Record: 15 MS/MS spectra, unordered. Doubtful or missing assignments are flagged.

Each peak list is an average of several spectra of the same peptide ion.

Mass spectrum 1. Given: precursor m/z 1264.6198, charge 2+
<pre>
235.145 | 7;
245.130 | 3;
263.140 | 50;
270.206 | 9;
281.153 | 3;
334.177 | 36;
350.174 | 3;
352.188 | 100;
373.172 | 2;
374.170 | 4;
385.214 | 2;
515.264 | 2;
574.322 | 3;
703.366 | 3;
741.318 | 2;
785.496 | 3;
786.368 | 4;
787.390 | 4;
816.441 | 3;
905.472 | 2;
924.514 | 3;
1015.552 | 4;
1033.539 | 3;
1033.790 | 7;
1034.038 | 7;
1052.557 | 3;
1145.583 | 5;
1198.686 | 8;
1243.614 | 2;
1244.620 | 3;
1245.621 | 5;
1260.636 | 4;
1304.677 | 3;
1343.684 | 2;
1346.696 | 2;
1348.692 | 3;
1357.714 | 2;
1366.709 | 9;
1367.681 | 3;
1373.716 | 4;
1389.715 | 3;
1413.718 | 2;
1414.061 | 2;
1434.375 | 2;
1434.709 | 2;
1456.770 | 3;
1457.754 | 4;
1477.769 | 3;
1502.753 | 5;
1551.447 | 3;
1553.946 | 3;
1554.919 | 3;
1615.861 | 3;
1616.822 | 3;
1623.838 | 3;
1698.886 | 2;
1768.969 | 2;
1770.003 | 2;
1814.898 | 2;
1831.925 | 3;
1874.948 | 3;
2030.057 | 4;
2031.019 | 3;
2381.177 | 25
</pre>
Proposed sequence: M[Oxidation]TVTTFSELELDESLLEALQDK
How sure: 90%
Monoisotopic mass: 2527.2251 Da
Order not shown by the fragments: T2-F6, S7-E8, E13-L15, A18-K22
Peak annotations: 373.172 y3-NH3, 385.214 b4-CH4SO, 574.322 y5, 703.366 y6, 816.441 y7, 1145.583 y10, 1243.614 y11-NH3, 1244.620 y11-NH3 M+1, 1260.636 y11, 1373.716 y12, 1502.753 y13, 1615.861 y14, 1814.898 y16-NH3, 1831.925 y16, 2381.177 y21

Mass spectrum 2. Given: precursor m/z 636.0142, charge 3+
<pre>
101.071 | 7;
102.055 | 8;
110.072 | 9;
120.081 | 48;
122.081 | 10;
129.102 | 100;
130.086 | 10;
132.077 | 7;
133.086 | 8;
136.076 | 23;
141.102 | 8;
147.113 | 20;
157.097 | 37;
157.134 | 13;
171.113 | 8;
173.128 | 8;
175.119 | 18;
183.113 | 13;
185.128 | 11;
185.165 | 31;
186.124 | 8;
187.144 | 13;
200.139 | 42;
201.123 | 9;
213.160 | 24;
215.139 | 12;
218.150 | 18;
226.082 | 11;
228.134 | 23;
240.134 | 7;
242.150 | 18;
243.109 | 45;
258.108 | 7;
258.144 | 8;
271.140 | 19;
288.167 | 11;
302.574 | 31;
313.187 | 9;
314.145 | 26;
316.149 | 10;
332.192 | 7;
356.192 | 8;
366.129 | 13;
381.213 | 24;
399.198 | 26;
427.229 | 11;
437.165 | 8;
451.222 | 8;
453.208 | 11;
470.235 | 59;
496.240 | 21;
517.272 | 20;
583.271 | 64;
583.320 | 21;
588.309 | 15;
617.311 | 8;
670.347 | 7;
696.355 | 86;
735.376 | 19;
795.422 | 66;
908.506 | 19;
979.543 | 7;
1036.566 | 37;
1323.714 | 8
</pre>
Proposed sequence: [Carbamyl]-INQALSSIGALVLSDYAK
How sure: 99%
Monoisotopic mass: 1905.0207 Da
Order not shown by the fragments: S7-I8
Peak annotations: 101.071 imm Q, 129.102 a1, 130.086 y1-NH3, 136.076 imm Y, 147.113 y1, 157.097 b1, 157.134 int AL-CO, 171.113 int IG, 185.128 int AL, 185.165 int LV-CO, 200.139 y2-H2O, 201.123 y2-NH3, 213.160 int LV, 218.150 y2, 240.134 int SIG-H2O, 242.150 int IGA, 243.109 int NQ, 258.144 int SIG, 271.140 b2, 313.187 int QAL, 314.145 int NQA, 316.149 int LSD, 366.129 int SDY, 381.213 y3, 399.198 b3, 427.229 int NQAL, 437.165 int SDYA, 453.208 b4-NH3, 470.235 b4, 496.240 y4, 583.271 y5, 583.320 b5, 670.347 b6, 696.355 y6, 795.422 y7, 908.506 y8, 979.543 y9, 1036.566 y10

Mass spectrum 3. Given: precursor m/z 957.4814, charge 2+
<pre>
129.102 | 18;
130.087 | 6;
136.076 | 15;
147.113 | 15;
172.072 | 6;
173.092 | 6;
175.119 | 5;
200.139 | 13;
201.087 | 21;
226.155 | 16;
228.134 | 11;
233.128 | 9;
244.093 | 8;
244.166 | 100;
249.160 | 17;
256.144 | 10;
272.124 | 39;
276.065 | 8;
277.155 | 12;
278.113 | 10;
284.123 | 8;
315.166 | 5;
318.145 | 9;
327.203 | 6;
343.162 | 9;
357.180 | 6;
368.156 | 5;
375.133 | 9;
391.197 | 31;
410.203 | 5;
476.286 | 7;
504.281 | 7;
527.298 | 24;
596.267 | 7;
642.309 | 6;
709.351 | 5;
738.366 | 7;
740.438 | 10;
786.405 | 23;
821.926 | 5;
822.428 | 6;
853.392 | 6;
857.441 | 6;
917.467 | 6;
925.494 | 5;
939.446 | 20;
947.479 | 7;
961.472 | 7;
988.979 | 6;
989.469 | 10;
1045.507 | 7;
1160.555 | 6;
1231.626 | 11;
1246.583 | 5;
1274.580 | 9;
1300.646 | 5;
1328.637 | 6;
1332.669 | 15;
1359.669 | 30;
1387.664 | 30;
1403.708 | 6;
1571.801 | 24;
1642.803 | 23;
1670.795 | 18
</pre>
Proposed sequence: AEAAPAATGGGIPGMLPWPK with a sodium ion in place of a proton (+21.982 Da); the site is not settled
How sure: 90%
Peak annotations: 172.072 int GGG, 173.092 a2, 201.087 b2, 228.134 int GGI, 272.124 b3, 315.166 a4, 343.162 b4, 786.405 y16^2, 821.926 y17^2, 822.428 y17^2 M+1, 857.441 y18^2, 947.479 y8, 1231.626 y12, 1332.669 y13, 1403.708 y14, 1571.801 y16

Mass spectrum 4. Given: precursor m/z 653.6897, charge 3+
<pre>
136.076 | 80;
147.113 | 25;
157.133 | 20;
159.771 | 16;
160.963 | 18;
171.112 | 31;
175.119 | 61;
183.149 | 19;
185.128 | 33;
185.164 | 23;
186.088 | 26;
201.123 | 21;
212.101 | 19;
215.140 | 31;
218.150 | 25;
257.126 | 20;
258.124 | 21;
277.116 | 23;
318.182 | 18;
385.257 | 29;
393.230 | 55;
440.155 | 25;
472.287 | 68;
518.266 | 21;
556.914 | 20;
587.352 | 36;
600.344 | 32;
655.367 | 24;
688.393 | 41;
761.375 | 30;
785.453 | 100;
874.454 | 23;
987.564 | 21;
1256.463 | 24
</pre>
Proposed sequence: LGFINQGEITTPTTTPIR
How sure: 90%
Monoisotopic mass: 1958.0473 Da
Order not shown by the fragments: L1-G2, I4-T11, P16-I17
Peak annotations: 171.112 b2, 175.119 y1, 318.182 b3, 385.257 y3, 393.230 y7^2, 587.352 y5, 688.393 y6, 785.453 y7

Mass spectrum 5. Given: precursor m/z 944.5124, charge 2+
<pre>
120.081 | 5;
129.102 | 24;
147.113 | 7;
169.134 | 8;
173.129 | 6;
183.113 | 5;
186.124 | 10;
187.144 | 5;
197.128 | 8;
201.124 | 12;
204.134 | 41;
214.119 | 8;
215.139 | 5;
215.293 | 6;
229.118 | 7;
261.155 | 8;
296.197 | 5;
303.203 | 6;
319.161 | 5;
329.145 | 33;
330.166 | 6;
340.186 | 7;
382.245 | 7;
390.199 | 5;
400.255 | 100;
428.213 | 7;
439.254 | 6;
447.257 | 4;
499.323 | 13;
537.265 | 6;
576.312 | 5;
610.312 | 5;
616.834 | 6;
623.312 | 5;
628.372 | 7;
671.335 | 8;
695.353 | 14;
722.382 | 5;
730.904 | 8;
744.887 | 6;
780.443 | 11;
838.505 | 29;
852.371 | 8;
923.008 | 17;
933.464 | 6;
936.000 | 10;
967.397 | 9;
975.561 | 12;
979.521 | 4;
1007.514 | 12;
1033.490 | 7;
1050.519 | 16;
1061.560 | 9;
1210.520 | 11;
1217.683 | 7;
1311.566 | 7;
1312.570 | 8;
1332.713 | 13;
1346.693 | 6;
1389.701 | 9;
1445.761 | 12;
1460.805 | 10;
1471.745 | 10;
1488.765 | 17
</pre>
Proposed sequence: [Carbamyl]-GLDVKDLEHPIEVPVGK
How sure: 99%
Monoisotopic mass: 1887.0102 Da
Order not shown by the fragments: G1-L2, L7-E8, P10-E12
Peak annotations: 129.102 y1-H2O, 147.113 y1, 169.134 int VP-CO, 186.124 a2, 197.128 int VP, 201.124 int LD-CO, 204.134 y2, 214.119 b2, 229.118 int LD, 296.197 int VPV, 303.203 y3, 329.145 b3, 340.186 int PIE, 382.245 y4-H2O, 400.255 y4, 428.213 b4, 439.254 int PIEV, 499.323 y5, 671.335 b6, 695.353 b12^2, 730.904 y13^2, 744.887 b13^2, 780.443 y14^2, 838.505 y8, 936.000 precursor-NH3^2, 975.561 y9, 1033.490 b9-NH3, 1050.519 b9, 1217.683 y11, 1332.713 y12, 1389.701 b12, 1460.805 y13, 1471.745 b13-NH3, 1488.765 b13

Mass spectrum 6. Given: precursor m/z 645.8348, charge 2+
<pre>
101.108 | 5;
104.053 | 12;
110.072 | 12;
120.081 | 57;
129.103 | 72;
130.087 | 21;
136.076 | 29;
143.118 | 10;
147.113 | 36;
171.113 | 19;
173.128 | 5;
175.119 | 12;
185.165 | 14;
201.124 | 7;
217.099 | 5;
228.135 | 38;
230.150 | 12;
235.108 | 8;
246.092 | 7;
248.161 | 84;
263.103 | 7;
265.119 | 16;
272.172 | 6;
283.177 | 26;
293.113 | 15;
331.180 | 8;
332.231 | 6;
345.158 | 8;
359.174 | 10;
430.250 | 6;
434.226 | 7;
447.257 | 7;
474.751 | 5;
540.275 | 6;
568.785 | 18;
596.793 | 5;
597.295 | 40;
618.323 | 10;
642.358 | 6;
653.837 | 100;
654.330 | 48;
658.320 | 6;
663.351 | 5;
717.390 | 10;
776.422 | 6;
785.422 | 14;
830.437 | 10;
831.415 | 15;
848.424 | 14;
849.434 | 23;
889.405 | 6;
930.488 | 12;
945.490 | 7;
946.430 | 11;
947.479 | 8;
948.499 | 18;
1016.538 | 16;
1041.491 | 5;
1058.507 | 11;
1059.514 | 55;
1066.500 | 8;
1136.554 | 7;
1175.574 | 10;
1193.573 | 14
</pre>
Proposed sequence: LGGM[Carbamidomethyl]VWRADTK
How sure: 95%
Monoisotopic mass: 1289.6550 Da
Order not shown by the fragments: L1-G2, M4-R7, A8-D9
Peak annotations: 101.108 imm K, 104.053 imm M, 129.103 y1-H2O, 130.087 y1-NH3, 143.118 a2, 147.113 y1, 171.113 b2, 228.135 b3, 230.150 y2-H2O, 248.161 y2, 345.158 int GM[Carbamidomethyl]V, 434.226 y4

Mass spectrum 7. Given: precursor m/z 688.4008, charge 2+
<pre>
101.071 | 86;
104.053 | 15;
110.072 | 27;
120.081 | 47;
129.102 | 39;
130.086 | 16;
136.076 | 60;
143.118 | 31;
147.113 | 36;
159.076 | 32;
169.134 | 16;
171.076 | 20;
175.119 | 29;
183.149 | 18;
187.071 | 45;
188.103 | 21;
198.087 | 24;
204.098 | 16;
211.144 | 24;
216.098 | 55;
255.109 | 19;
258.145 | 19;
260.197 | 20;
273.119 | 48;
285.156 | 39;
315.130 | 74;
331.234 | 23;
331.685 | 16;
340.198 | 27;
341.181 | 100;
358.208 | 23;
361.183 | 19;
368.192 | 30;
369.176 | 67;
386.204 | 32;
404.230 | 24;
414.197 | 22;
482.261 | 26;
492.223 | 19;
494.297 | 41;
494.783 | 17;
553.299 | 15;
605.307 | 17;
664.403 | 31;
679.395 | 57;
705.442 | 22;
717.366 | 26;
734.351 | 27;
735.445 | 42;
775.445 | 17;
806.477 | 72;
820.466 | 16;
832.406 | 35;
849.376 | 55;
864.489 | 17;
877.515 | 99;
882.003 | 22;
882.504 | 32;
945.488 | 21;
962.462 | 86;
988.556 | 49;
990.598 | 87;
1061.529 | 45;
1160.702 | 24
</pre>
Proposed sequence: QSGILAAAGLYALK
How sure: 80%
Competing matches: QSGILAAAGIYALK (15%)
Peak annotations (first sequence): 101.071 a1, 129.102 y1-H2O, 130.086 y1-NH3, 136.076 imm Y, 147.113 y1, 188.103 a2, 198.087 b2-H2O, 216.098 b2, 255.109 b3-H2O, 258.145 int SGI, 260.197 y2, 273.119 b3, 331.234 y3, 358.208 a4, 368.192 b4-H2O, 369.176 b4-NH3, 386.204 b4, 482.261 b5-NH3, 494.297 y4, 553.299 b6-NH3, 664.403 y6, 679.395 precursor-H2O^2, 735.445 y7, 806.477 y8, 864.489 b10-H2O, 877.515 y9, 882.504 b10, 990.598 y10, 1160.702 y12

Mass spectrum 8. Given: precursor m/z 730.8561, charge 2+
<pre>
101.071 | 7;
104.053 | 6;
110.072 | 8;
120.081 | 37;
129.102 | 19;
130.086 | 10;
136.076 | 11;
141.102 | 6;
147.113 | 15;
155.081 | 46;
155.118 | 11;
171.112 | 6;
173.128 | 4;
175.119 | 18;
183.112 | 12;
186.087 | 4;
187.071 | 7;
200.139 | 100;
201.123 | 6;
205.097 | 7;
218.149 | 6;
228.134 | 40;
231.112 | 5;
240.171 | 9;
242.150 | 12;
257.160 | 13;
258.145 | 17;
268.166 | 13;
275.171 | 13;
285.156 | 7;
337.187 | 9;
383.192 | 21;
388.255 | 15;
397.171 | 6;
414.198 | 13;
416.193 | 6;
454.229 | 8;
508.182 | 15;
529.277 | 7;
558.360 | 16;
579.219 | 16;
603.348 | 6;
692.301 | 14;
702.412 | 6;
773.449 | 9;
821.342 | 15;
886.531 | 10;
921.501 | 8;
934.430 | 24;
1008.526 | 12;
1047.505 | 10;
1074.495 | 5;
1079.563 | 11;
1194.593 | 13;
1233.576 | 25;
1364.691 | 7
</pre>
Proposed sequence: NIGEILELAGC[Carboxymethyl]DR
How sure: 99%
Monoisotopic mass: 1459.6977 Da
Order not shown by the fragments: N1-I2, G10-D12
Peak annotations: 171.112 int IG, 175.119 y1, 187.071 int GE, 200.139 a2, 228.134 b2, 242.150 int LAG, 257.160 a3, 285.156 b3, 397.171 b4-NH3, 414.198 b4, 508.182 y4, 579.219 y5, 692.301 y6, 821.342 y7, 934.430 y8, 1047.505 y9, 1233.576 y11

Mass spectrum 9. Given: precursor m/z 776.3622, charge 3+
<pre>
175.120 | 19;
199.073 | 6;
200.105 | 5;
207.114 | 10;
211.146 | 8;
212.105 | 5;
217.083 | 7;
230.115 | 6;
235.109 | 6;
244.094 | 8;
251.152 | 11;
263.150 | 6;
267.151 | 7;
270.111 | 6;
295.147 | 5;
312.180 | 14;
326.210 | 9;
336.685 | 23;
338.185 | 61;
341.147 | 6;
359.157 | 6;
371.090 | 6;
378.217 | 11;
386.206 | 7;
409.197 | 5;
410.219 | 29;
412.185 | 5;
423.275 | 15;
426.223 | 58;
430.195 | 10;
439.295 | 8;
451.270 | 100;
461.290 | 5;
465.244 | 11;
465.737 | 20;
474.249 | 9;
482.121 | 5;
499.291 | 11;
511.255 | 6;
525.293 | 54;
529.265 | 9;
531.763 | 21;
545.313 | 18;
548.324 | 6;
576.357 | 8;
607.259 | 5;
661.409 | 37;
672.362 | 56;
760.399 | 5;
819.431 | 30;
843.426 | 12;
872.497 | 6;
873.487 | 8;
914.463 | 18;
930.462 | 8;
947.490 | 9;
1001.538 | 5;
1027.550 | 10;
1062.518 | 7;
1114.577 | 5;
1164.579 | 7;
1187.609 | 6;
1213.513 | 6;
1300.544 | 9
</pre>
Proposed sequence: AASEAVKDAALSC[Trioxidation]DQFFVNHR
How sure: 99%
Monoisotopic mass: 2326.0648 Da
Order not shown by the fragments: A1-S3, K7-A9
Peak annotations: 175.120 y1, 199.073 int SE-H2O, 212.105 b3-H2O, 217.083 int SE, 230.115 b3, 244.094 int DQ, 263.150 y4^2, 267.151 int FF-CO, 295.147 int FF, 312.180 y2, 336.685 y5^2, 341.147 b4-H2O, 359.157 b4, 386.206 int KDAA, 409.197 y3-NH3, 410.219 y6^2, 412.185 b5-H2O, 426.223 y3, 430.195 b5, 465.737 y7-NH3^2, 474.249 y7^2, 482.121 int SC[Trioxidation]DQ, 511.255 b6-H2O, 525.293 y4, 529.265 b6, 531.763 y8^2, 607.259 y9^2, 672.362 y5, 819.431 y6, 843.426 b9, 914.463 b10, 930.462 y7-NH3, 947.490 y7, 1027.550 b11, 1062.518 y8, 1114.577 b12, 1213.513 y9, 1300.544 y10

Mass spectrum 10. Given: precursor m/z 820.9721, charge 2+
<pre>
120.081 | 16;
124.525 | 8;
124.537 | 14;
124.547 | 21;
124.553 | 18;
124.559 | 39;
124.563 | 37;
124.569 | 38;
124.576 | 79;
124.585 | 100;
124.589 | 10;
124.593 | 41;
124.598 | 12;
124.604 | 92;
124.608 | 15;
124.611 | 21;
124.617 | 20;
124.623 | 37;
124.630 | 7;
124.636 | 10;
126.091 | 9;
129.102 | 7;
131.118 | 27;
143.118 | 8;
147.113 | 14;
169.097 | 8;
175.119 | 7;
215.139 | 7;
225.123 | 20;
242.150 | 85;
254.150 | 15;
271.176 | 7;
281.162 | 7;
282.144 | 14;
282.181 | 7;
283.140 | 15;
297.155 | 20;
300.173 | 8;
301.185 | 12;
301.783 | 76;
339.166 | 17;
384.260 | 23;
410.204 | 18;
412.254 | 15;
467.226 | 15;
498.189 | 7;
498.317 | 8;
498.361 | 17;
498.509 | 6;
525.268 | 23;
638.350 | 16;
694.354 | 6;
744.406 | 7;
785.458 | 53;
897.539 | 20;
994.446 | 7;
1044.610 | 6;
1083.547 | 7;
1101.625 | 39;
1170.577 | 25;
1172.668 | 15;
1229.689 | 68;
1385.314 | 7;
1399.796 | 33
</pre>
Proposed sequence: IQGIGAGFIPANLD[Methyl]LK
How sure: 90%
Monoisotopic mass: 1639.9297 Da
Order not shown by the fragments: I1-Q2, G3-I4, I9-L15
Peak annotations: 120.081 imm F, 129.102 y1-H2O, 147.113 y1, 225.123 b2-NH3, 242.150 b2, 271.176 a3, 281.162 b3-H2O, 282.144 b3-NH3, 282.181 int IPA, 283.140 int PAN, 384.260 a4, 412.254 b4, 525.268 int PANLD[Methyl], 638.350 int PANLD[Methyl]L, 744.406 b8, 897.539 y8, 1044.610 y9, 1101.625 y10, 1172.668 y11, 1229.689 y12, 1399.796 y14

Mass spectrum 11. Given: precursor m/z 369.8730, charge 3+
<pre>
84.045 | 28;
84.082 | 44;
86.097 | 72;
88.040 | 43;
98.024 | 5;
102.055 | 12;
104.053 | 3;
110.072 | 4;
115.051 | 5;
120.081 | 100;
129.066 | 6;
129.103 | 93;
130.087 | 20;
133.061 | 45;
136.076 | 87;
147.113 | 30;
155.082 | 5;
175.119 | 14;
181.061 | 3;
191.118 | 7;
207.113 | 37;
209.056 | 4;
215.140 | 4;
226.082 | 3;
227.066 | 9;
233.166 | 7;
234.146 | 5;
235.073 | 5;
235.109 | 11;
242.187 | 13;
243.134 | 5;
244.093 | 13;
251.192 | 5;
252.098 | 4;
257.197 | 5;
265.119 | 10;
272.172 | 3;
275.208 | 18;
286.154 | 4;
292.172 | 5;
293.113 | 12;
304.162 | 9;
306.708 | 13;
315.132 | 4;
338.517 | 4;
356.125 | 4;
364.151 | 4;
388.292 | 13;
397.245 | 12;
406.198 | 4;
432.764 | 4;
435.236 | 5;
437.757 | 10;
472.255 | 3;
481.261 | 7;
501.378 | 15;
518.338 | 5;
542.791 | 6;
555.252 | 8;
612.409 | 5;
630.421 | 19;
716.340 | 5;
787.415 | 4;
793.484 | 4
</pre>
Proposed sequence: DQAYELLKK
How sure: 99%
Monoisotopic mass: 1106.5972 Da
Order not shown by the fragments: D1-Q2
Peak annotations: 84.045 imm E-H2O, 84.082 imm K-NH3, 86.097 imm L/I, 88.040 a1, 102.055 imm E, 129.103 y1-H2O, 130.087 y1-NH3, 136.076 imm Y, 147.113 y1, 207.113 int AY-CO, 215.140 int EL-CO, 226.082 b2-H2O, 227.066 b2-NH3, 235.109 int AY, 242.187 int LK, 243.134 int EL, 244.093 b2, 251.192 y4^2, 257.197 y2-H2O, 265.119 int YE-CO, 275.208 y2, 293.113 int YE, 306.708 y5-H2O^2, 315.132 b3, 364.151 int AYE, 388.292 y3, 397.245 y6^2, 406.198 int YEL, 432.764 y7^2, 501.378 y4, 612.409 y5-H2O, 630.421 y5, 793.484 y6

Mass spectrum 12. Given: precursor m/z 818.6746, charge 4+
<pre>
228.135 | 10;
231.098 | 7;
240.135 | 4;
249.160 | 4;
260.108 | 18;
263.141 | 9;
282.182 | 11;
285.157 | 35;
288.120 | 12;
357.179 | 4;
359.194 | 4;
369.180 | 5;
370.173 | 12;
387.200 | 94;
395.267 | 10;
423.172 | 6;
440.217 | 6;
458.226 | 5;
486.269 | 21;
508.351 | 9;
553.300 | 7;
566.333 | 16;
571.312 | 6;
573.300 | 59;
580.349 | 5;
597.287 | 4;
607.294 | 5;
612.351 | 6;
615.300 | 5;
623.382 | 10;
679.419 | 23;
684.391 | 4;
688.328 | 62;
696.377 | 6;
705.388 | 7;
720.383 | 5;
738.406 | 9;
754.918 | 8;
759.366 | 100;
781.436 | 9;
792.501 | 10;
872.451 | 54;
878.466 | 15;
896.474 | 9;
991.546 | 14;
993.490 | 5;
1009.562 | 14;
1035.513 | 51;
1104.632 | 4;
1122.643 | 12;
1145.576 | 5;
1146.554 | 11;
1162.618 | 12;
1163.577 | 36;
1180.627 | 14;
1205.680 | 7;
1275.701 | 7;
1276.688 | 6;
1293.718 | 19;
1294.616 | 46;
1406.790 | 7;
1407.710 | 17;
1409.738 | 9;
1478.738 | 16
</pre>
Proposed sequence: [Carboxymethyl]-QVPALLLDDGTLLTEGVAIMQYLADSVPDR
How sure: 90%
Monoisotopic mass: 3270.6694 Da
Order not shown by the fragments: Q1-A4, L5-V17, P28-R30
Peak annotations: 228.135 int GVA, 231.098 int TE, 260.108 int MQ, 282.182 int PAL, 288.120 int TEG, 357.179 int EGVA, 370.173 y3-NH3, 387.200 y3, 395.267 int PALL, 423.172 int MQY, 486.269 y4, 508.351 int PALLL, 573.300 y5, 623.382 int PALLLD, 688.328 y6, 759.366 y7, 872.451 y8, 1035.513 y9, 1146.554 y10-NH3, 1163.577 y10, 1276.688 b12-H2O, 1294.616 y11, 1407.710 y12, 1409.738 y26^2, 1478.738 y13

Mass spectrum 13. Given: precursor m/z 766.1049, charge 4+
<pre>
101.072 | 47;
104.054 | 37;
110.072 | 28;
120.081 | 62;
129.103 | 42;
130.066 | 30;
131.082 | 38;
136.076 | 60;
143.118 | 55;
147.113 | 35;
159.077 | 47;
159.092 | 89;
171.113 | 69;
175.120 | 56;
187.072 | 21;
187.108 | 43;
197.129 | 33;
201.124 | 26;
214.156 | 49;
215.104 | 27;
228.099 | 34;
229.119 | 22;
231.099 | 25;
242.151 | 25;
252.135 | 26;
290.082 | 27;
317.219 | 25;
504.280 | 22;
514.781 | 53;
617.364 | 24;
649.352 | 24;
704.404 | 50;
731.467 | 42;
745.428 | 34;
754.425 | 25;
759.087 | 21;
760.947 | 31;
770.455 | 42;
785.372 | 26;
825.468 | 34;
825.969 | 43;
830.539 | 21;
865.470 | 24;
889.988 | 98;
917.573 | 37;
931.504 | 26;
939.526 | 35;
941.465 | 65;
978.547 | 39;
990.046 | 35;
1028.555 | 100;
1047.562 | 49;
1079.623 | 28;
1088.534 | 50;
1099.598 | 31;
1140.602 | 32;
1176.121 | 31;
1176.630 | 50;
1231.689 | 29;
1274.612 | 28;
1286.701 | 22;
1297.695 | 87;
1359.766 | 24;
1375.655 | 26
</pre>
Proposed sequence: HSAWDRMSQAGAQLM[Oxidation]TWFGVAC[Carbamidomethyl]ELHR
How sure: 35%
Competing matches: HSAWDRM[Oxidation]SQAGAQLMTWFGVAC[Carbamidomethyl]ELHR (20%)
These differ only in where the modification sits.
Peak annotations (first sequence): 101.072 imm Q, 104.054 imm M, 110.072 imm H, 120.081 imm F, 159.092 imm W, 175.120 y1, 785.372 y6, 941.465 y8, 1088.534 y9, 1274.612 y10, 1375.655 y11

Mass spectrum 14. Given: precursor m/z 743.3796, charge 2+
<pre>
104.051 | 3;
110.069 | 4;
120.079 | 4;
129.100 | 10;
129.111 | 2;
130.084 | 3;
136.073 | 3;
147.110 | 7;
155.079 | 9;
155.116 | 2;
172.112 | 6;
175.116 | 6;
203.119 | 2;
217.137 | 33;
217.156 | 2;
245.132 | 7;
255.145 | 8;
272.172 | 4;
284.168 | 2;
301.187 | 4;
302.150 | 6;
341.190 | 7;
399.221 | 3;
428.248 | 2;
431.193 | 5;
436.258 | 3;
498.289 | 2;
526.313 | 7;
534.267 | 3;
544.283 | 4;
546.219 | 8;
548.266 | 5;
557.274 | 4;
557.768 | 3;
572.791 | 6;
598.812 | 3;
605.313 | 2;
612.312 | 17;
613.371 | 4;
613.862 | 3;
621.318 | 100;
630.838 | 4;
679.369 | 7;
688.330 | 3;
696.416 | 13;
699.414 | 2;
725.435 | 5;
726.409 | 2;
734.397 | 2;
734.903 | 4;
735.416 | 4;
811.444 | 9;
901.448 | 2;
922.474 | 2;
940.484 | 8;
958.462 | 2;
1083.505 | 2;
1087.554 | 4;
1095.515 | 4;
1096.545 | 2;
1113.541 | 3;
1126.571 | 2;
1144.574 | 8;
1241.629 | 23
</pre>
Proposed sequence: MIPGFEDGIK[Carbamidomethyl]GHK
How sure: 80%
Competing matches: MIPGFEDGIKGH[Carbamidomethyl]K (15%)
These differ only in where the modification sits.
Peak annotations (first sequence): 104.051 imm M, 110.069 imm H, 120.079 imm F, 129.100 y1-H2O, 130.084 y1-NH3, 155.079 int PG, 217.137 a2, 245.132 b2, 284.168 y2, 302.150 int PGF, 341.190 y3, 431.193 int PGFE, 526.313 y4, 544.283 y9^2, 546.219 int PGFED, 572.791 y10^2, 612.312 y11-H2O^2, 621.318 y11^2, 696.416 y6, 811.444 y7, 922.474 y8-H2O, 940.484 y8, 1087.554 y9, 1126.571 y10-H2O, 1144.574 y10, 1241.629 y11

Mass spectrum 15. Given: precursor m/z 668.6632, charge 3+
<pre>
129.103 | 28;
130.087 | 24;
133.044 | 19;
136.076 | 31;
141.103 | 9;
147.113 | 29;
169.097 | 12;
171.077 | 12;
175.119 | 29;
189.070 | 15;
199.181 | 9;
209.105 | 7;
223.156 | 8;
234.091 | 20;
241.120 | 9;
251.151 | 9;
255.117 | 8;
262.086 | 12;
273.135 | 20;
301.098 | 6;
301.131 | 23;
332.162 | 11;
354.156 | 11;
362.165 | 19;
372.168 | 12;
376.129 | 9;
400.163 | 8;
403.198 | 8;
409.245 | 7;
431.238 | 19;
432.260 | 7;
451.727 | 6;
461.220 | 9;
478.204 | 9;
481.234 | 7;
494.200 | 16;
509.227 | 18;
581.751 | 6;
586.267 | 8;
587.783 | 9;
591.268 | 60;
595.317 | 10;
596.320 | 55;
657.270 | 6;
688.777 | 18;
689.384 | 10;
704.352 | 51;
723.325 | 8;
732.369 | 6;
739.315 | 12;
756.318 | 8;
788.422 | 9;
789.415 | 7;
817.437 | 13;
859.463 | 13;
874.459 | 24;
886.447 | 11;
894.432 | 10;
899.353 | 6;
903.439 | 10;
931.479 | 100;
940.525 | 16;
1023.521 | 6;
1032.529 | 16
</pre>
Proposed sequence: VEGEAVARC[Carbamidomethyl]TGGLIC[Carbamidomethyl]GAQR
How sure: 90%
Monoisotopic mass: 2002.9677 Da
Order not shown by the fragments: V1-C9, G16-Q18
Peak annotations: 133.044 imm C(cam), 175.119 y1, 376.129 int C[Carbamidomethyl]TGG, 431.238 y4, 587.783 y11-H2O^2, 591.268 y5, 704.352 y6, 817.437 y7, 874.459 y8, 931.479 y9, 1032.529 y10

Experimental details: The sample material stems from Escherichia coli. Which fragmentation method? HCD.